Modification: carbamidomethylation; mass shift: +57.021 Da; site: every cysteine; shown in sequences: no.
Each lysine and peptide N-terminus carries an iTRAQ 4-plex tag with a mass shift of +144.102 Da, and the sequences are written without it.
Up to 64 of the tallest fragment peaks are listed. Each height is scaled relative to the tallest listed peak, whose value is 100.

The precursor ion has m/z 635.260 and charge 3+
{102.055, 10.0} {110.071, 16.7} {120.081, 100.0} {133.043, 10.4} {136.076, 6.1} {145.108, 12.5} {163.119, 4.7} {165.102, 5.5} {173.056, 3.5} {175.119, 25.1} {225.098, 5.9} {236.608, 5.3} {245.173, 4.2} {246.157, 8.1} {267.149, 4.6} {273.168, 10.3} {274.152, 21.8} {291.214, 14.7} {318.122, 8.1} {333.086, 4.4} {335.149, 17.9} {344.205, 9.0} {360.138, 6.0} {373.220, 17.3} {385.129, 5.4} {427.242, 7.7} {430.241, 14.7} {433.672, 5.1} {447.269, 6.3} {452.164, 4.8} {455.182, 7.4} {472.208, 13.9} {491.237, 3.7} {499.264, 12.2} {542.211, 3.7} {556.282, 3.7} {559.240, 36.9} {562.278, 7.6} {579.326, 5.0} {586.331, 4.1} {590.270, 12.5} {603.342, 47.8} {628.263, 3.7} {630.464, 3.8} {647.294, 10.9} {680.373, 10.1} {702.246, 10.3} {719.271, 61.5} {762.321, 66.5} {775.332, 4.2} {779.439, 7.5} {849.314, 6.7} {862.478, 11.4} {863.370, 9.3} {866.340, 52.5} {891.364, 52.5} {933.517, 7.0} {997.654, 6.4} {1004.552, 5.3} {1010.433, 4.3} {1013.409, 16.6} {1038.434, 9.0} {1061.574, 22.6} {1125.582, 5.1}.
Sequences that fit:
  EVGCGDEFFCSHCR - 0.99
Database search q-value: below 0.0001; Source protein: Iron-sulfur cluster co-chaperone protein HscB (Hscb, A0A0R4J0T0); Measured neutral mass: 1902.758 Da
Ions assigned:
- 120.08: F immonium
- 762.32: b6
- 719.27: y5
- 866.34: y6
- 891.36: b7
- 559.24: y4
- 175.12: y1
- 274.15: b1
- 335.15: y2
- 373.22: b2
- 110.07: H immonium
- 1013.41: y7
- 430.24: b3
- 472.21: y3
- 145.11: cleaved tag
- 590.27: b4
- 647.29: b5
- 133.04: C(cam) immonium
- 702.25: y5-NH3
- 102.06: E immonium
- 863.37: a7
- 1038.43: b8
- 246.16: a1
- 318.12: y2-NH3
- 562.28: a4
- 455.18: y3-NH3
- 849.31: y6-NH3
- 360.14: y5²⁺
- 225.10: internal SH
- 385.13: internal CSH
- 236.61: y3²⁺
- 433.67: y6²⁺
- 333.09: internal CGD
- 1010.43: a8
- 542.21: y4-NH3
- 173.06: internal GD

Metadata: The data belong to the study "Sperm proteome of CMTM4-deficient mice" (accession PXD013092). Sample source (organism): Mus musculus. The sample: material: sperm; itraq mix: Cmtm4 knockout and wild type. The digesting enzyme was trypsin. MS used: Q Exactive.